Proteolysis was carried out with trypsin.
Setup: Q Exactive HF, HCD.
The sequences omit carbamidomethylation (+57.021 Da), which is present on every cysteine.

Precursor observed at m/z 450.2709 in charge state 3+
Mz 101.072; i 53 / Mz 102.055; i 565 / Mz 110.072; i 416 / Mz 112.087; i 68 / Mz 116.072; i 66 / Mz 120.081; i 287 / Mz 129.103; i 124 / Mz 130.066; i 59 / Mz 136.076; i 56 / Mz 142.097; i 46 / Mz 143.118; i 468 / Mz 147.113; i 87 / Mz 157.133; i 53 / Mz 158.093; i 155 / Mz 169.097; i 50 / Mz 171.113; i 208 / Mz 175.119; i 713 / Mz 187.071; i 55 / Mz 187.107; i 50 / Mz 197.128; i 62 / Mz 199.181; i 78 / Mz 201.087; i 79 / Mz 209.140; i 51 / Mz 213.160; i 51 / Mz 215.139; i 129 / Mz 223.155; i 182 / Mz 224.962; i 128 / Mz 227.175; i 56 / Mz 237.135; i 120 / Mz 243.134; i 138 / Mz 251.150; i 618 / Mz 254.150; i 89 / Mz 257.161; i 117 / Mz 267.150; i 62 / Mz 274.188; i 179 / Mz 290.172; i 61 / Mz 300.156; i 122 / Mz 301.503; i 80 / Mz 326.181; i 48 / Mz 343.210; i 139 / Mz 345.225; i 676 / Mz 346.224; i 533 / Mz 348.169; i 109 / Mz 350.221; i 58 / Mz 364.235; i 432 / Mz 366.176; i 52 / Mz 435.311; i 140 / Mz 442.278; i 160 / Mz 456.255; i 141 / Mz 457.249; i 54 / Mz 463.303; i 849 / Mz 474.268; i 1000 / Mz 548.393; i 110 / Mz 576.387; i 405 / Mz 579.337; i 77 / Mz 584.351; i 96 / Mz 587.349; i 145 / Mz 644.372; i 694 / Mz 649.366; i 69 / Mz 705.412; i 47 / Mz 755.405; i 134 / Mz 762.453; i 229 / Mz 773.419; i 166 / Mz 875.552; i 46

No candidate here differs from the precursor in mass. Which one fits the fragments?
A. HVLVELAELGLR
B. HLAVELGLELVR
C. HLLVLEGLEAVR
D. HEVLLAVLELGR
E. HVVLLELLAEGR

Best fit: C
Count the b and y ions that match: 6 for A, 3 for B, 12 for C, 6 for D and 2 for E.

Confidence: confident, 99%
Peak identities: immonium E = 102.055, immonium H = 110.072, immonium R-NH3 = 112.087, int GL-CO = 143.118, y_1-NH3 = 158.093, int GL = 171.113, y_1 = 175.119, int EG = 187.071, int LL-CO = 199.181, int EA = 201.087, int LV = 213.160, int LE-CO = 215.139, a_2 = 223.155, int LL = 227.175, int LE = 243.134, b_2 = 251.150, y_2-NH3 = 257.161, y_2 = 274.188, int LEG = 300.156, y_3 = 345.225, b_3-H2O = 346.224, b_3 = 364.235, a_4 = 435.311, y_4-H2O = 456.255, b_4 = 463.303, y_4 = 474.268, a_5 = 548.393, b_5 = 576.387, y_5 = 587.349, y_6 = 644.372, y_7-H2O = 755.405, b_7 = 762.453, y_7 = 773.419